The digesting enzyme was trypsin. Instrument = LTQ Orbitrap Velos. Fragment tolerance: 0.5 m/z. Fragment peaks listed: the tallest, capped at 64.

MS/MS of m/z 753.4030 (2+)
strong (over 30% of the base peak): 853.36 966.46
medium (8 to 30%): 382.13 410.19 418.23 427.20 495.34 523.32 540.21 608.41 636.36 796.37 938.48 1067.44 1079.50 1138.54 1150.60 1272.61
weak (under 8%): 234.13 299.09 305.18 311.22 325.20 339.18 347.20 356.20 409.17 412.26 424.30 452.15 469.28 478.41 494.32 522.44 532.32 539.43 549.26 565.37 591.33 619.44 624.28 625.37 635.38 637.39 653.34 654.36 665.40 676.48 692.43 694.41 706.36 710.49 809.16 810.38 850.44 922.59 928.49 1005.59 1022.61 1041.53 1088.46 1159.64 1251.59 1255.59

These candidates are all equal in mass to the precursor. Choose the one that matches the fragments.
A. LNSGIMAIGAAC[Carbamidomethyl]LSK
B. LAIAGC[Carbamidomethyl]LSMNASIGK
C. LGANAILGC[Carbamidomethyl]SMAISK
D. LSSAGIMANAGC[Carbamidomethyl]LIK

LGANAILGC[Carbamidomethyl]SMAISK, choice C. Compare the matched b and y ions: 7 for A, 0 for B, 18 for C and 1 for D.

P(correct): 99%
Labelled peaks: [(234.13, "y2"), (347.20, "y3"), (418.23, "y4"), (549.26, "y5"), (796.37, "y7"), (853.36, "y8"), (966.46, "y9"), (1079.50, "y10"), (1150.60, "y11"), (356.20, "b4"), (427.20, "b5"), (653.34, "b7"), (710.49, "b8"), (1088.46, "b11"), (1159.64, "b12"), (1272.61, "b13"), (532.32, "y5-NH3"), (339.18, "b4-NH3"), (409.17, "b5-H2O"), (410.19, "b5-NH3"), (523.32, "b6-NH3"), (635.38, "b7-H2O"), (692.43, "b8-H2O"), (1255.59, "b13-NH3"), (625.37, "a7"), (540.21, "b6 or y10++"), (636.36, "y6 or b7-NH3")]